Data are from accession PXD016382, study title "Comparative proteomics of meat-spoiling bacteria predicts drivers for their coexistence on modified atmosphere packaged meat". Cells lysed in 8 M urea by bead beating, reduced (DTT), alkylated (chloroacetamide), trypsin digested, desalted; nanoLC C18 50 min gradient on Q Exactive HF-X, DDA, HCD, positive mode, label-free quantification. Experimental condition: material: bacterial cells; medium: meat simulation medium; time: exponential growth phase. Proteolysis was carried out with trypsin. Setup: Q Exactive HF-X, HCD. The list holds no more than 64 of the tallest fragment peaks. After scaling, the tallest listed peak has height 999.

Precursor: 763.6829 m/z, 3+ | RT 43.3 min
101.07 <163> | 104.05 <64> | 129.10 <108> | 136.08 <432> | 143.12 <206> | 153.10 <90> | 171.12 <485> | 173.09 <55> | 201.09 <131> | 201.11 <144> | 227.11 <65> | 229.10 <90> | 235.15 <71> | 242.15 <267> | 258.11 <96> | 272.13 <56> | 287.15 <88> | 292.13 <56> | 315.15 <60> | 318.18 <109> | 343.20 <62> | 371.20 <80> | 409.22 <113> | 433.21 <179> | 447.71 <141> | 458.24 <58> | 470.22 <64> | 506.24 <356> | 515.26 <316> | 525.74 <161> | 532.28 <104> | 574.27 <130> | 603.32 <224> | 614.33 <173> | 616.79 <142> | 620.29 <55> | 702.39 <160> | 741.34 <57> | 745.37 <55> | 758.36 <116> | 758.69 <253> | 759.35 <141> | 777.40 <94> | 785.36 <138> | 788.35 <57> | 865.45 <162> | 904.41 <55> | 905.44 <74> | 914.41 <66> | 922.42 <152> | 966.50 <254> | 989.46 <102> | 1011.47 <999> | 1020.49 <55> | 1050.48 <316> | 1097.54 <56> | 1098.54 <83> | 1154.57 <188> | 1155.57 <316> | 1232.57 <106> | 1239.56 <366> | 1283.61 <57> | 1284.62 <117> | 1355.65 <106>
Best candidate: YVGHSNTYQPMPENFDAYR
Conf.: fairly high
Theoretical neutral mass: 2287.9957 Da; Backbone bonds with an ion: 8 of 18; Observed mass: 2288.027 Da; Order taken from the database: Y1-T7, N14-D16, A17-R19
Marked peaks: [(409.22, "y3 +AYR"), (785.36, "y6 +NFD"), (914.41, "y7 +E"), (1011.47, "y8 +P"), (506.24, "y8++"), (1239.56, "y10 +PM"), (620.29, "y10++"), (759.35, "b7"), (922.42, "b8 +Y"), (1050.48, "b9 +Q"), (525.74, "b9++"), (574.27, "b10++ +P"), (741.34, "b7-H2O"), (904.41, "b8-H2O"), (235.15, "a2"), (101.07, "Q immonium"), (104.05, "M immonium"), (136.08, "Y immonium")]
Likely co-fragmented peptide: VAAEGMTYVAVDGNK, 2+, precursor 762.88. Ions: b2 171.12, b3 242.15, y3 318.18, b4 371.20, y4 433.21, y5 532.28, y6 603.32, y7 702.39, y8 865.45, y9 966.50, y10 1097.54, y11 1154.57, y12 1283.61